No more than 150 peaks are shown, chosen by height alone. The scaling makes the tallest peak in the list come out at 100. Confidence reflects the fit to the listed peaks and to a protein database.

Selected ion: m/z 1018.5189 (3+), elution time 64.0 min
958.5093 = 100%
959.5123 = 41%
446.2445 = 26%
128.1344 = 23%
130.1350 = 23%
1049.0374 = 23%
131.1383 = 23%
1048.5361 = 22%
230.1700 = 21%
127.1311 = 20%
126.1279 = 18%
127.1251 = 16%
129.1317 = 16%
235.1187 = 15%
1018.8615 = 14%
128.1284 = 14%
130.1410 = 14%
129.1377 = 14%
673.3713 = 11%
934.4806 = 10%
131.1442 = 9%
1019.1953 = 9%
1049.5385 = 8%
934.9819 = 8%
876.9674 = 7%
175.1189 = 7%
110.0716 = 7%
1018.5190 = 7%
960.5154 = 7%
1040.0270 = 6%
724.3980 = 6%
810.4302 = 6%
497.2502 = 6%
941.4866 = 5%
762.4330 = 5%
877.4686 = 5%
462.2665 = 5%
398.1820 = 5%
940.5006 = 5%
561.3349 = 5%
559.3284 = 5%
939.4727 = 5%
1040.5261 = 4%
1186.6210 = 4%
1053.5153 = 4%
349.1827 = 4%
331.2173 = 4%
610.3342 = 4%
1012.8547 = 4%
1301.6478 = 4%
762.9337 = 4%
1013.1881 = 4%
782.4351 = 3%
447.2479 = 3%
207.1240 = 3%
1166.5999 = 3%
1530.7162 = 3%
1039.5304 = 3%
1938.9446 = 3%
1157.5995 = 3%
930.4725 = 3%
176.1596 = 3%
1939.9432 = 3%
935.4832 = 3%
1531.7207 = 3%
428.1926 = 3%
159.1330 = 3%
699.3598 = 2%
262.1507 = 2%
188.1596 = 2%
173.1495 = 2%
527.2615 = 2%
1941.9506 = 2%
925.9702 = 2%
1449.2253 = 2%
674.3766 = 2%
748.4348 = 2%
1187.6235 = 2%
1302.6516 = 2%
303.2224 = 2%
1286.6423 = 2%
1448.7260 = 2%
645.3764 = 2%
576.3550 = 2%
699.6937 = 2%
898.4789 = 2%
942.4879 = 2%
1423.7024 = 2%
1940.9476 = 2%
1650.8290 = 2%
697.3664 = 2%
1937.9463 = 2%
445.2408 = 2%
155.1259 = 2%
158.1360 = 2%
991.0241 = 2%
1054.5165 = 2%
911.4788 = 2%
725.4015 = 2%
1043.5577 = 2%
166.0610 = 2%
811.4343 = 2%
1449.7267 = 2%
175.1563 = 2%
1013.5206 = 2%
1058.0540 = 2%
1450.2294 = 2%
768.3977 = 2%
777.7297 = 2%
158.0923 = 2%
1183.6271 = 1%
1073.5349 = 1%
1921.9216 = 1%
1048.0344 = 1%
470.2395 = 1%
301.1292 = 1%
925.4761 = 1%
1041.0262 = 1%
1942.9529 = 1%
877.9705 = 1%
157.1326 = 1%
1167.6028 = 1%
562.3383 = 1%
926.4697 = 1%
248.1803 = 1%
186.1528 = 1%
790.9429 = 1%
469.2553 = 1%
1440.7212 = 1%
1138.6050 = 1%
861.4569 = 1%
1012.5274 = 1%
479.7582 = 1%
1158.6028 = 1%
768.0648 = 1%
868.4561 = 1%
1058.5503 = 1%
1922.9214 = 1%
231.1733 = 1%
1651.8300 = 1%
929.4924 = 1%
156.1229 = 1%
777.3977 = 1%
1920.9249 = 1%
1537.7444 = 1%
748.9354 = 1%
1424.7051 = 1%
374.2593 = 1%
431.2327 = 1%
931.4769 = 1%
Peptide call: [+229.1629]-TDLNHENLK[+229.1629]GGDDLDPHYVLSSR
Confidence: very strong, 99%
Monoisotopic mass: 3052.5620 Da; Share of listed intensity explained: 85%; Source protein: Creatine kinase M-type (CKM, F7BR99); Protein positions: 108-130; Species: Equus caballus; Residues whose order the peaks leave open: G11-D12
Peak annotations: [(110.0716, "immonium H"), (126.1279, "tag reporter"), (127.1251, "tag reporter"), (127.1311, "tag reporter"), (128.1284, "tag reporter"), (128.1344, "tag reporter"), (129.1317, "tag reporter"), (129.1377, "tag reporter"), (130.1350, "tag reporter"), (130.1410, "tag reporter"), (131.1383, "tag reporter"), (131.1442, "tag reporter"), (158.0923, "y1-NH3+"), (175.1189, "y1+"), (207.1240, "internal PH-CO"), (230.1700, "cleaved tag"), (231.1733, "cleaved tag isotope"), (235.1187, "internal PH"), (262.1507, "y2+"), (301.1292, "internal HY"), (303.2224, "a1+"), (331.2173, "b1+"), (349.1827, "y3+"), (398.1820, "internal PHY"), (431.2327, "y7++"), (445.2408, "y4-NH3+"), (446.2445, "b2+"), (447.2479, "b2+ isotope"), (462.2665, "y4+"), (470.2395, "b6++"), (479.7582, "y8++"), (497.2502, "internal PHYV"), (527.2615, "b7++"), (559.3284, "b3+"), (561.3349, "y5+"), (562.3383, "y5+ isotope"), (610.3342, "internal PHYVL"), (645.3764, "a4+"), (673.3713, "b4+"), (674.3766, "b4+ isotope"), (697.3664, "internal PHYVLS"), (724.3980, "y6+"), (725.4015, "y6+ isotope"), (762.4330, "b9++"), (762.9337, "b9++ isotope"), (782.4351, "b10-NH3++"), (790.9429, "b10++"), (810.4302, "b5+"), (811.4343, "b5+ isotope"), (861.4569, "y7+"), (868.4561, "b12-NH3++"), (876.9674, "b12++"), (877.4686, "b12++ isotope"), (877.9705, "b12++ 2nd isotope"), (911.4788, "a6+"), (925.4761, "b13-H2O++"), (925.9702, "b13-NH3++"), (926.4697, "b13-NH3++ isotope"), (934.4806, "b13++"), (934.9819, "b13++ isotope"), (935.4832, "b13++ 2nd isotope"), (939.4727, "b6+"), (940.5006, "y8-H2O+"), (941.4866, "y8-NH3+"), (942.4879, "y8-NH3+ isotope"), (958.5093, "y8+"), (959.5123, "y8+ isotope"), (960.5154, "y8+ 2nd isotope"), (991.0241, "b14++"), (1012.5274, "precursor-H2O+++"), (1012.8547, "precursor-NH3+++"), (1013.1881, "precursor-NH3+++ isotope"), (1013.5206, "precursor-NH3+++ 2nd isotope"), (1039.5304, "b15-H2O++"), (1040.0270, "b15-NH3++"), (1040.5261, "b15-NH3++ isotope"), (1041.0262, "b15-NH3++ 2nd isotope"), (1048.5361, "b15++"), (1049.0374, "b15++ isotope"), (1049.5385, "b15++ 2nd isotope"), (1053.5153, "b7+"), (1054.5165, "b7+ isotope"), (1058.0540, "y17++"), (1058.5503, "y17++ isotope"), (1073.5349, "y9+"), (1138.6050, "a8+"), (1166.5999, "b8+"), (1167.6028, "b8+ isotope"), (1186.6210, "y10+"), (1187.6235, "y10+ isotope"), (1301.6478, "y11+"), (1302.6516, "y11+ isotope"), (1530.7162, "y14+"), (1531.7207, "y14+ isotope")]

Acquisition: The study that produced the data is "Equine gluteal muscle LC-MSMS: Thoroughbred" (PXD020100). Taxon: Equus caballus. Conditions of this sample: strain: Thoroughbred; material: gluteus medius muscle; mixed groups: 5 RER-susceptible and 5 control horses in one TMT11 multiplex. Protease: trypsin. Measured on Q Exactive HF.